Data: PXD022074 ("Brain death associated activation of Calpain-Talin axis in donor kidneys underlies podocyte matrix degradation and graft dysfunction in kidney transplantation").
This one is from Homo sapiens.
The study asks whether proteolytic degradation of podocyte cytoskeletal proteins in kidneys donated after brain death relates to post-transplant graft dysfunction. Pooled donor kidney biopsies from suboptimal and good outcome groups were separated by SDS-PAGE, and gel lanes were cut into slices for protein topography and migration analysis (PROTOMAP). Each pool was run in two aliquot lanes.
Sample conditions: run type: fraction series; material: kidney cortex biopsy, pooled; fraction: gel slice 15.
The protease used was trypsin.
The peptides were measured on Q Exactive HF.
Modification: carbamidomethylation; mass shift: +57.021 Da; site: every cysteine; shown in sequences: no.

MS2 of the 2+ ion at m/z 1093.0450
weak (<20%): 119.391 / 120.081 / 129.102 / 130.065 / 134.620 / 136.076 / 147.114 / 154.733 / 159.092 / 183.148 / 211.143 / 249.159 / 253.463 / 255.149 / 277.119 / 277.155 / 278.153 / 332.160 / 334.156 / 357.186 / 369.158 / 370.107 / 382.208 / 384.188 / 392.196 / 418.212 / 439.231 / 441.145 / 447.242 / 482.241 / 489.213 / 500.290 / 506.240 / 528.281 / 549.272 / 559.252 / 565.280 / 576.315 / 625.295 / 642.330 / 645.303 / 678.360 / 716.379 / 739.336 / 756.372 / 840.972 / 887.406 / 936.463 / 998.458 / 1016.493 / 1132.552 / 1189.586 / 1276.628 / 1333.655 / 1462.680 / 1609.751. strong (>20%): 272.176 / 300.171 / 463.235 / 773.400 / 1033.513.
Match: WLYLFEGSGVPYGPINNMK - near certain, 99%
Modified residues: none
Chemical formula: C104H149N23O27S
Mass error: +1.9 ppm
Backbone bonds with an ion: 15 of 18
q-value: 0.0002
Taxon: Homo sapiens
Measured neutral mass: 2184.075 Da
Order taken from the database: W1-L2, G9-V10, P14-I15
Peak assignments: 147.114 [y1], 278.153 [y2], 392.196 [y3], 506.240 [y4], 716.379 [y6], 773.400 [y7], 936.463 [y8], 1033.513 [y9], 1189.586 [y11], 1276.628 [y12], 1333.655 [y13], 1462.680 [y14], 1609.751 [y15], 300.171 [b2], 463.235 [b3], 576.315 [b4], 129.102 [y1-H2O], 489.213 [y4-NH3], 756.372 [y7-NH3], 1016.493 [y9-NH3], 272.176 [a2], 183.148 [internal PI-CO], 211.143 [internal PI], 249.159 [internal LY-CO], 277.119 [internal FE], 277.155 [internal LY], 382.208 [internal GPIN], 439.231 [internal PINN], 528.281 [internal PYGPI], 120.081 [Imm-F], 136.076 [Imm-Y], 159.092 [Imm-W]